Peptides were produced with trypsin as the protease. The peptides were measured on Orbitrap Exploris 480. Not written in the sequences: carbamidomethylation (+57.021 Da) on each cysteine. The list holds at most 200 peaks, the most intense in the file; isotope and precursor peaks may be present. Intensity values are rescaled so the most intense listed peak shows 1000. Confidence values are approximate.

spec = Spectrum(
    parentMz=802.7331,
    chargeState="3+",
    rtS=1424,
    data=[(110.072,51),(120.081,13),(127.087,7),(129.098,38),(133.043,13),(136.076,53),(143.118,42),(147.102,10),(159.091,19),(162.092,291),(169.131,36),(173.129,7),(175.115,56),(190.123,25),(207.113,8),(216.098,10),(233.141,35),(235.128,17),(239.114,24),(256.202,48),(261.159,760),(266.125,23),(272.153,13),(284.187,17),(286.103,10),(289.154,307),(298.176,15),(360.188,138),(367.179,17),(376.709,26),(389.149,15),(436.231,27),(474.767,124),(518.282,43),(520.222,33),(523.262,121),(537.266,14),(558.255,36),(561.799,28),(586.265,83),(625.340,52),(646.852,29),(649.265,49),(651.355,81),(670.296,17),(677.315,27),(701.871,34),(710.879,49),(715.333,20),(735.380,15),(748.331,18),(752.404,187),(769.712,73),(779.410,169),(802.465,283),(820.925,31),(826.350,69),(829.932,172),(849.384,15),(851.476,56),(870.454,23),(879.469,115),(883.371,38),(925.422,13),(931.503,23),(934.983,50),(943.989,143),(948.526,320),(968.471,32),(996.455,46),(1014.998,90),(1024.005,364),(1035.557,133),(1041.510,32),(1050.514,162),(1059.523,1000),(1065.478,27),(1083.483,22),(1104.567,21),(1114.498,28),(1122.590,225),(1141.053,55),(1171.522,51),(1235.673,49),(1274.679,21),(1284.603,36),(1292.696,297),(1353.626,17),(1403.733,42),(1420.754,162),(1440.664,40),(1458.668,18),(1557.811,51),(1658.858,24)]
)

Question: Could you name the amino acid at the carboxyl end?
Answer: Arginine (R).

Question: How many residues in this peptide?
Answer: 21 amino acid residues.

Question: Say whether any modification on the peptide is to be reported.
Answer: Yes, specifically an acetaldehyde adduct on the N-terminus.

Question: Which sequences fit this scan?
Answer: [Delta:H(2)C(2)]-VYACEVTHQGLSSPVTKSFNR (85%)

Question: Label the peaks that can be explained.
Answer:
y3: 436.231
y4: 523.262
y5: 651.355
y6: 752.404
y6 2+: 376.709
y7: 851.476
y8: 948.526
y8 2+: 474.767
y9: 1035.557
y9 2+: 518.282
y10: 1122.590
y10 2+: 561.799
y11: 1235.673
y12: 1292.696
y12 2+: 646.852
y13: 1420.754
y13 2+: 710.879
y14: 1557.811
y14 2+: 779.410
y15: 1658.858
y15 2+: 829.932
y16 2+: 879.469
y17 2+: 943.989
y18 2+: 1024.005
y20 2+: 1141.053
b2: 289.154
b3: 360.188
b4: 520.222
b5: 649.265
b6: 748.331
b7: 849.384
b9: 1114.498
b10: 1171.522
b10 2+: 586.265
b11: 1284.603
b13: 1458.668
b19 2+: 1059.523
y6-NH3: 735.380
y8-NH3: 931.503
y12-H2O: 1274.679
y13-NH3: 1403.733
y13-H2O 2+: 701.871
y15-H2O 2+: 820.925
y16-H2O 2+: 870.454
y17-H2O 2+: 934.983
y18-H2O 2+: 1014.998
b12-H2O: 1353.626
b12-H2O 2+: 677.315
b13-H2O: 1440.664
b19-H2O 2+: 1050.514
a2: 261.159
internal-TH: 239.114
internal-HQ: 266.125
internal-PVT: 298.176
internal-CEV: 389.149
immonium H: 110.072
immonium F: 120.081
immonium C(cam): 133.043
immonium Y: 136.076

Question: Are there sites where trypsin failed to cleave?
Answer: 1, namely after K17.

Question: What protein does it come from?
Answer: Immunoglobulin kappa constant (IGKC, P01834), residues 84 to 104 (shared; other genes: 1).